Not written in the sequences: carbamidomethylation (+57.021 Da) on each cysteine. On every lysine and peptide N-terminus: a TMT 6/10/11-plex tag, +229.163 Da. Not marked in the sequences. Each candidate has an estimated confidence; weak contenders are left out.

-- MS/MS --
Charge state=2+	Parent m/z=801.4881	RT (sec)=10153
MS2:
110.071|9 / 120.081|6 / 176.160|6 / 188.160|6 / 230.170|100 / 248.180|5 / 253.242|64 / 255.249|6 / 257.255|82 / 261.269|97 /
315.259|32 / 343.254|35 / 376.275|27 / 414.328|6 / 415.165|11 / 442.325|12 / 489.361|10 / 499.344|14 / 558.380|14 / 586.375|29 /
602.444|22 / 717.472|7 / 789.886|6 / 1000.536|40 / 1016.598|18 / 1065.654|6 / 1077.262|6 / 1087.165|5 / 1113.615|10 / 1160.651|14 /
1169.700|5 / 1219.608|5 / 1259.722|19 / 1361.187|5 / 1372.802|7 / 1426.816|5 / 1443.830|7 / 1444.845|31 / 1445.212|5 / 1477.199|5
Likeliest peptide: IVGSPMADLLK (prob. 99%)
Formula: C67[13C]8H130N14[15N]2O19S
Theoretical neutral mass: 1600.9628 Da
Error: -0.7 ppm
Bonds covered: 8 of 10
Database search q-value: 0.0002
From protein: C-1-tetrahydrofolate synthase, cytoplasmic (MGAL_10B025990, A0A8B6GBK5)
Residues: 174-184
Species: Mytilus galloprovincialis
Measured neutral mass: 1600.962 Da
Order not shown by the fragments: P5-A7
Annotated peaks:
tag ion: 230.17
a1: 315.26
b1: 343.25
y1: 376.28
a2: 414.33
internal PMAD: 415.17
b2: 442.33
y2: 489.36
b3: 499.34
a4: 558.38
b4: 586.38
y3: 602.44
y4: 717.47
b8: 1000.54
y7: 1016.60
b9: 1113.62
y9: 1160.65
y10: 1259.72

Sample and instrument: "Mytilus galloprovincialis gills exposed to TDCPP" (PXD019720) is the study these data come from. In terms of species, the sample is from Mytilus galloprovincialis. Recorded for this sample: run type: fraction series; material: gills; mixed conditions: control, solvent control (acetone) and TDCPP 10 µg/L at 7 and 28 days; extract: high pH reversed-phase peptide fraction; fraction: fraction 7. Cleavage enzyme: trypsin. The measurements were made on LTQ Orbitrap Elite.